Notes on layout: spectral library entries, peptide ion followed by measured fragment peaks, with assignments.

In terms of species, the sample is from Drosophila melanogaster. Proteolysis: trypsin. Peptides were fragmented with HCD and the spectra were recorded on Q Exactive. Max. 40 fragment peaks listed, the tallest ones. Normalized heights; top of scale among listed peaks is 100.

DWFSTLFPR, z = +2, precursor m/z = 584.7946
102.055 8
110.071 37
115.087 6
120.081 79 imm F
129.102 33
130.065 13
130.086 9
132.081 20
136.075 26
143.045 33
143.118 8
147.112 12
159.091 25 imm W
173.128 11
175.119 20 y1
184.073 64
187.086 25
187.144 15 internal-TL-28
207.112 6
215.139 7 internal-TL
255.144 24 y2-17
256.107 10
272.172 20 y2
274.118 100 a2
284.101 26 b2-18
302.113 55 b2
303.175 7
318.144 6
402.213 6 y3-17
419.239 14 y3
429.141 10
447.154 19
465.164 13
532.324 16 y4
613.331 9
633.370 20 y5
720.402 67 y6
849.463 7 y7-18
867.470 69 y7
924.467 6
Conf.: 99%